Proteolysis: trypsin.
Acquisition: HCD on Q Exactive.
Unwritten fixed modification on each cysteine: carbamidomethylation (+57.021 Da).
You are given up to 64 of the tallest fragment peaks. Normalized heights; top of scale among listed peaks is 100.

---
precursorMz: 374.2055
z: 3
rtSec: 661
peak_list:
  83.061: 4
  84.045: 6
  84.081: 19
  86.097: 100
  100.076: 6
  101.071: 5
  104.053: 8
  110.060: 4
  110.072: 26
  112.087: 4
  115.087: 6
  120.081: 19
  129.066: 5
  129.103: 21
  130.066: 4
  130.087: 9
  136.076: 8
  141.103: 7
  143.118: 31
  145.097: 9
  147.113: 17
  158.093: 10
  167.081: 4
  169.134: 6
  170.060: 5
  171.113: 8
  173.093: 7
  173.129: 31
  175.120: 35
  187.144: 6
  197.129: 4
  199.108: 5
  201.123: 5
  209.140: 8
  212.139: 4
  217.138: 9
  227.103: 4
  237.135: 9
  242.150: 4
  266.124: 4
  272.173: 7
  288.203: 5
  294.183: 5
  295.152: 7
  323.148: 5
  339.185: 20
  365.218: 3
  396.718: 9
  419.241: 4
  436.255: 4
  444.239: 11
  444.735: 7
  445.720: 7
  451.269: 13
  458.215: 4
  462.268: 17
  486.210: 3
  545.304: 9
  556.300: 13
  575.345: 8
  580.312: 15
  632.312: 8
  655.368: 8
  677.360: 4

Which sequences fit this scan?
AGTVHVHFPR
Match probability: 98%

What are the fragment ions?
101.071 a(2); 110.072 H immonium; 112.087 R-NH3 immonium; 120.081 F immonium; 129.066 b(2); 158.093 y(1)-NH3; 175.120 y(1); 272.173 y(2); 396.718 y(6)++; 419.241 y(3); 556.300 y(4); 655.368 y(5)

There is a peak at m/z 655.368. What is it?
For m/z 655.368, the assignment is y(5): the last 5 residues (VHFPR), charge 1+.

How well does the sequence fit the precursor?
Theoretical m/z 374.2052; mass error +0.8 ppm.

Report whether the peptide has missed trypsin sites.
No missed sites.